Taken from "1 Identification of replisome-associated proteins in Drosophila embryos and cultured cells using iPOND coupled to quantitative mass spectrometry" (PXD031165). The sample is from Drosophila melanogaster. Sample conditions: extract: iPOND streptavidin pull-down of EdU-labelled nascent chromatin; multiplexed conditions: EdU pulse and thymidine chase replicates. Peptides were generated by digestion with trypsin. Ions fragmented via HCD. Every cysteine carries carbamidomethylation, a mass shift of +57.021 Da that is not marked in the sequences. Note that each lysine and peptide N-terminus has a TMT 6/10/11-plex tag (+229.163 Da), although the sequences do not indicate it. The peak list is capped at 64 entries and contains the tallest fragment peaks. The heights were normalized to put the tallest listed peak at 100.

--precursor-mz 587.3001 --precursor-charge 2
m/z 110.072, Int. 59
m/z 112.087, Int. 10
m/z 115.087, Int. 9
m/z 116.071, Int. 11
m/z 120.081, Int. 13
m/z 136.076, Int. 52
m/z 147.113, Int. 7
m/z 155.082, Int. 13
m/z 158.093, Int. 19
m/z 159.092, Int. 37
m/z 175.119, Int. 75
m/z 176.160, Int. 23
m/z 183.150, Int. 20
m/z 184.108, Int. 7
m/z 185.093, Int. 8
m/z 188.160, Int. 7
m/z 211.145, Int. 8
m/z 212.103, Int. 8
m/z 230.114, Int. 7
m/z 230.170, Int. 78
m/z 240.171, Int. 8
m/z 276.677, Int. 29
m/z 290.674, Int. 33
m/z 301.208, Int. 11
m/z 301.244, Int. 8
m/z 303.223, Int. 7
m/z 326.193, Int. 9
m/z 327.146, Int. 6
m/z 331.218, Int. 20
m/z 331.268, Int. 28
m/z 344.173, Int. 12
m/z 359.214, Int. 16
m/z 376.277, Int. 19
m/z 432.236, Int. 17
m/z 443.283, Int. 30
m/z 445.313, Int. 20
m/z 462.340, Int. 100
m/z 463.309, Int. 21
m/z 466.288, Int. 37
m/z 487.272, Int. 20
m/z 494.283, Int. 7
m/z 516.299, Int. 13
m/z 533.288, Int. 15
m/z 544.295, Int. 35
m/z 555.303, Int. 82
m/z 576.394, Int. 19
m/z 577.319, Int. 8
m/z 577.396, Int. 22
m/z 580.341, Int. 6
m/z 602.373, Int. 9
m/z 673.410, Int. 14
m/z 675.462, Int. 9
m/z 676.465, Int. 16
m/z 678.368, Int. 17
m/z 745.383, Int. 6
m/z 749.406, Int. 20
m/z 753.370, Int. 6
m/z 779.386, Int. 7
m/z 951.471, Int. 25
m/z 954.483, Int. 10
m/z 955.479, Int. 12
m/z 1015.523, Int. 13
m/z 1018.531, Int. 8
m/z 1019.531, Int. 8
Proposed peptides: {"TYM[+15.9949]TAWR": "almost certain"}
PTMs: oxidation on M3 | Chemical formula: C50[13C]4H81N12[15N]O14S | Intensity explained: 40% | Organism: Drosophila melanogaster | Order not shown by the fragments: A5-W6
Fragment annotation:
555.303	precursor-CH4SO++
230.170	cleaved tag
175.119	y1
136.076	imm Y
159.092	imm W
466.288	a2
749.406	b5-CH4SO
331.218	b1
158.093	y1-NH3
678.368	b4-CH4SO
432.236	y3
533.288	y4
344.173	y2-NH3
112.087	imm R-NH3
577.319	b3-CH4SO
494.283	b2
303.223	a1
779.386	y6-CH4SO